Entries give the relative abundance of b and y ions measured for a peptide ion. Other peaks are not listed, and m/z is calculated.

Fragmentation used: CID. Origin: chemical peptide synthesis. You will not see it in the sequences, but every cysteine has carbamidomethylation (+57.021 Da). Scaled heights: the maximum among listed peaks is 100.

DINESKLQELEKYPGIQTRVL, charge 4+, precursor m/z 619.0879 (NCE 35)
194.1394	1	y3^2
229.1183	22	b2
231.1703	1	y2
308.6925	12	y5^2
343.1612	8	b3
344.1690	2	b6^2
365.2345	4	y6^2
387.2714	8	y3
392.2363	1	y10^3
400.7111	2	b7^2
442.2716	6	y8^2
464.7404	7	b8^2
472.2038	14	b4
476.5841	1	b12^3
488.3191	44	y4
523.8033	4	y9^2
529.2617	9	b9^2
530.9385	3	b13^3
558.6456	7	y14^3
559.2358	10	b5
582.2966	12	b15^3
585.8037	19	b10^2
587.8508	11	y10^2
596.3402	6	y15^3
616.3777	1	y5
619.9913	1	b16^3
650.3250	8	b11^2
652.3721	19	y11^2
662.6775	33	b17^3
687.3308	6	b6
696.3600	10	b18^3
708.9141	31	y12^2
714.3724	5	b12^2
729.4617	6	y6
748.3937	9	b19^3
773.4354	38	y13^2
781.4166	54	b20^3
786.4832	5	y7
786.7724	5	y20^3
795.9041	4	b13^2
800.4149	8	b7
837.4647	4	y14^2
844.4305	2	b14^2
872.9412	100	b15^2
883.5359	7	y8
894.0067	1	y15^2
928.4734	5	b8
929.4833	46	b16^2
993.5126	3	b17^2
1001.5702	1	y17^2
1046.5994	1	y9
1057.5160	5	b9
1122.0869	1	b19^2
1170.6001	1	b10
1171.6212	1	b20^2
1174.6942	1	y10
1299.6427	2	b11
1303.7368	1	y11
1590.8010	1	b13

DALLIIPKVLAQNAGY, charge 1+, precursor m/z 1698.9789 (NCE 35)
526.3235	13	b5
552.2413	4	y5
623.2784	6	y6
639.4076	13	b6
736.3624	5	y7
736.4603	5	b7
835.4308	2	y8
864.5553	7	b8
963.5258	19	y9
963.6237	19	b9
1060.5786	100	y10
1076.7078	8	b10
1147.7449	4	b11
1173.6626	20	y11
1275.8035	7	b12
1286.7467	6	y12
1389.8464	6	b13
1399.8308	3	y13
1460.8835	7	b14
1512.9148	1	y14
1517.9050	1	b15
1583.9519	8	y15

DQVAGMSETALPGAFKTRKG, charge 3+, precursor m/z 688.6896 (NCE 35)
204.1343	1	y2
231.1452	1	y4^2
244.0928	12	b2
295.1927	1	y5^2
343.1612	9	b3
360.2354	1	y3
404.2454	1	y7^2
414.1983	5	b4
461.2831	1	y4
471.2198	2	b5
481.2825	6	y9^2
537.8246	2	y10^2
573.3431	3	y11^2
589.3780	1	y5
602.2603	6	b6
623.8669	6	y12^2
731.9042	26	y14^2
736.4464	1	y6
797.4245	14	y15^2
802.3929	1	b16^2
807.4835	1	y7
818.3349	1	b8
825.9352	70	y16^2
861.4538	100	y17^2
864.5050	2	y8
910.9880	71	y18^2
919.3826	2	b9
961.5578	2	y9
990.4197	1	b10
1074.6418	1	y10
1103.5038	1	b11
1145.6790	1	y11
1200.5565	1	b12
1375.7692	1	y13

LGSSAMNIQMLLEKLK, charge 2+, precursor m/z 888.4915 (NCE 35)
258.1448	3	b3
260.1969	2	y2
345.1768	1	b4
388.2918	4	y3
416.2140	4	b5
517.3344	8	y4
547.2545	5	b6
558.3465	3	y9^2
615.3679	5	y10^2
630.4185	12	y5
661.2974	5	b7
680.8882	6	y11^2
716.4067	7	y12^2
743.5026	16	y6
758.8967	82	b14^2
759.9227	11	y13^2
774.3815	11	b8
803.4388	18	y14^2
815.4388	9	b15^2
831.9495	100	y15^2
874.5430	18	y7
902.4400	2	b9
1002.6016	19	y8
1033.4805	12	b10
1115.6857	12	y9
1146.5646	6	b11
1229.7286	19	y10
1259.6487	5	b12
1360.7690	12	y11
1388.6913	5	b13
1431.8062	4	y12
1516.7863	5	b14
1518.8383	1	y13
1605.8702	1	y14
1629.8702	5	b15
1662.8917	1	y15

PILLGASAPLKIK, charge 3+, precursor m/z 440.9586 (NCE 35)
147.1128	1	y1
211.1441	10	b2
251.1916	1	y4^2
260.1969	1	y2
299.7180	43	y5^2
324.2282	6	b3
335.2365	6	y6^2
378.7525	6	y7^2
388.2918	2	y3
414.2711	2	y8^2
437.3122	1	b4
442.7818	1	y9^2
494.3337	5	b5
499.3239	19	y10^2
501.3759	4	y4
531.3395	1	b11^2
555.8659	100	y11^2
565.3708	7	b6
587.8815	2	b12^2
598.4286	60	y5
612.4079	9	y12^2
652.4028	10	b7
669.4658	4	y6
723.4399	4	b8
756.4978	4	y7
820.4927	1	b9
827.5349	1	y8
884.5564	2	y9
933.5768	1	b10
997.6404	1	y10
1061.6718	1	b11

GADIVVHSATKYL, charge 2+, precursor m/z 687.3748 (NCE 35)
244.0928	3	b3
295.1652	11	y2
341.6921	1	y6^2
357.1768	6	b4
390.2060	1	b8^2
410.2216	3	y7^2
423.2602	5	y3
456.2453	9	b5
459.7558	1	y8^2
476.2484	1	b10^2
509.2900	2	y9^2
524.3079	4	y4
540.2958	7	b11^2
555.3137	6	b6
565.8320	18	y10^2
595.3450	4	y5
621.8275	100	b12^2
623.3455	9	y11^2
658.8641	3	y12^2
692.3726	3	b7
779.4046	5	b8
819.4359	22	y7
850.4418	9	b9
918.5043	19	y8
951.4894	20	b10
1017.5728	11	y9
1079.5844	29	b11
1130.6569	9	y10
1242.6477	1	b12
1245.6837	1	y11

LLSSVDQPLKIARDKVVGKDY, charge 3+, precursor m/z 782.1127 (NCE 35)
227.1754	1	b2
297.1081	1	y2
314.2074	1	b3
401.2395	1	b4
425.2031	1	y3
462.2453	1	y8^2
482.2245	4	y4
500.3079	1	b5
540.2958	1	y9^2
541.3162	1	b10^2
575.8144	1	y10^2
581.2930	3	y5
615.3348	2	b6
632.3564	2	y11^2
633.3768	1	b12^2
680.3614	1	y6
696.4039	1	y12^2
711.4274	3	b13^2
743.3934	1	b7
752.9459	1	y13^2
768.9409	2	b14^2
801.4723	9	y14^2
808.4564	3	y7
832.9883	4	b15^2
840.4462	1	b8
865.5016	16	y15^2
882.5225	3	b16^2
923.0151	30	y16^2
923.4833	30	y8
932.0568	7	b17^2
953.5302	1	b9
960.5675	5	b18^2
972.5493	9	y17^2
1016.0653	18	y18^2
1024.6150	4	b19^2
1059.5813	100	y19^2
1079.5844	1	y9
1081.6252	1	b10
1082.1284	1	b20^2
1116.1233	4	y20^2
1150.6215	1	y10
1194.7092	1	b11
1263.7056	1	y11
1265.7463	1	b12
1391.8005	1	y12
1421.8475	1	b13
1504.8846	1	y13
1536.8744	1	b14
1601.9374	1	y14
1664.9694	1	b15

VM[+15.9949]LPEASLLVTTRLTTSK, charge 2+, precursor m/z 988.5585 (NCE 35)
335.1925	3	y3
360.1952	4	b3
436.2402	5	y4
457.2479	1	b4
549.3243	4	y5
560.3402	3	y10^2
586.2905	3	b5
657.3276	7	b6
660.3983	3	y12^2
695.9169	8	y13^2
705.4254	9	y6
714.4000	3	b13^2
744.3597	11	b7
760.4381	4	y14^2
806.4730	12	y7
808.9645	85	y15^2
821.4658	4	b15^2
857.4437	10	b8
865.5065	58	y16^2
871.9897	8	b16^2
907.5208	49	y8
915.5057	9	b17^2
939.0242	21	y17^2
970.5278	100	b9
1006.5891	31	y9
1069.5962	11	b10
1119.6732	37	y10
1170.6439	2	b11
1232.7573	16	y11
1271.6915	2	b12
1319.7893	27	y12
1390.8264	18	y13
1427.7926	8	b13
1519.8690	4	y14
1540.8767	11	b14
1616.9218	47	y15
1641.9244	9	b15
1730.0059	7	y16
1742.9720	5	b16
1830.0042	1	b17
1877.0413	1	y17

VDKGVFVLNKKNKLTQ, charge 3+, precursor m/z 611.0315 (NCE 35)
215.1026	1	b2
245.1552	1	y4^2
248.1241	2	y2
250.1474	1	b5^2
302.1767	1	y5^2
343.1976	2	b3
361.2082	1	y3
366.2242	3	y6^2
373.2158	1	b7^2
400.2191	2	b4
429.7578	1	b8^2
430.2716	3	y7^2
487.2931	4	y8^2
489.3031	1	y4
499.2875	6	b5
543.8351	7	y9^2
550.8268	2	b10^2
593.3693	11	y10^2
603.3461	3	y5
646.3559	3	b6
666.9036	27	y11^2
671.8957	7	b12^2
716.4377	12	y12^2
731.4410	9	y6
735.9432	19	b13^2
744.9485	100	y13^2
745.4243	100	b7
792.4852	11	b14^2
808.9960	37	y14^2
843.0091	37	b15^2
858.5084	5	b8
859.5359	3	y7
866.5094	17	y15^2
972.5513	1	b9
973.5789	4	y8
1086.6630	1	y9
1100.6462	1	b10
1185.7313	1	y10
1228.7412	1	b11
1332.7998	1	y11
1342.7842	1	b12

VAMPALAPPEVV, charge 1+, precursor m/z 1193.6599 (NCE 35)
399.2061	1	b4
443.2500	2	y4
470.2432	1	b5
540.3028	100	y5
583.3272	1	b6
611.3399	10	y6
654.3643	10	b7
724.4240	4	y7
751.4171	3	b8
795.4611	1	y8
892.5139	16	y9
977.5125	5	b10
1023.5543	5	y10
1076.5809	42	b11
1094.5914	1	y11